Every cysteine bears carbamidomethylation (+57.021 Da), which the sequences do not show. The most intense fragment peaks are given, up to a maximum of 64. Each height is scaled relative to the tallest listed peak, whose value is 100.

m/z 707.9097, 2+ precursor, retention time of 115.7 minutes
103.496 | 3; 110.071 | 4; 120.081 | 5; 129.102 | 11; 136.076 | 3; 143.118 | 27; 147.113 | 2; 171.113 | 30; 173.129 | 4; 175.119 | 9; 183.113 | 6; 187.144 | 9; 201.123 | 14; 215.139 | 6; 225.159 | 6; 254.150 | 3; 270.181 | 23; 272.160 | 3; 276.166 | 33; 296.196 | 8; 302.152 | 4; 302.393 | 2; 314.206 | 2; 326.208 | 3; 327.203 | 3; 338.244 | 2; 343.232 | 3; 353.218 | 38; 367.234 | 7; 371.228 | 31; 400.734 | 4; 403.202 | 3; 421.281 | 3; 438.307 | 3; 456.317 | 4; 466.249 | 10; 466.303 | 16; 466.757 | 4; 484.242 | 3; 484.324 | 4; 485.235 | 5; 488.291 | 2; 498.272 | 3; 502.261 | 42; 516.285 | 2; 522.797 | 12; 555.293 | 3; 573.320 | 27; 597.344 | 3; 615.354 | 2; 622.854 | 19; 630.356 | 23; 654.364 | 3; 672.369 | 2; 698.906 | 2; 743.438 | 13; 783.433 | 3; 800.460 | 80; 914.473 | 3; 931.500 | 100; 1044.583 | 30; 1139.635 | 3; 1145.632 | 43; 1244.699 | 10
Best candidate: GIVTIMGLKPETR (confident, 99%)
Mods: none | Formula: C62H111N17O18S | Calculated monoisotopic mass: 1413.8014 Da | Backbone bonds with an ion: 10 of 12 | Specificity: one end was not made by the enzyme | Residues whose order the peaks leave open: G1-I2, P10-E11
Peaks accounted for: 143.118 is a2 | 171.113 is b2 | 173.129 is VT-CO internal | 175.119 is y1 | 183.113 is VT-H2O internal | 187.144 is TI-CO internal | 201.123 is VT internal | 215.139 is TI internal | 270.181 is b3 | 276.166 is y2 | 296.196 is IVT-H2O internal | 302.152 is IMG internal | 314.206 is IVT internal | 343.232 is a4 | 353.218 is b4-H2O | 371.228 is b4 | 400.734 is y7²⁺ | 403.202 is TIMG internal | 466.249 is y8²⁺ | 466.303 is b5-H2O | 466.757 is y8²⁺ 13C | 485.235 is y4-NH3 | 502.261 is y4 | 522.797 is y9²⁺ | 573.320 is y10²⁺ | 597.344 is b6-H2O | 615.354 is b6 | 622.854 is y11²⁺ | 630.356 is y5 | 654.364 is b7-H2O | 672.369 is b7 | 698.906 is precursor-H2O²⁺ | 743.438 is y6 | 783.433 is y7-NH3 | 800.460 is y7 | 914.473 is y8-NH3 | 931.500 is y8 | 1044.583 is y9 | 1145.632 is y10 | 1244.699 is y11

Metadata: Organisms in this study: Mus musculus and Rattus norvegicus. Conditions of this sample: material: brain membrane fraction; treatment: none (input membranes); method: Q Exactive HF-X, HCD top25. Cleaved with trypsin. Note that fragmentation was by HCD.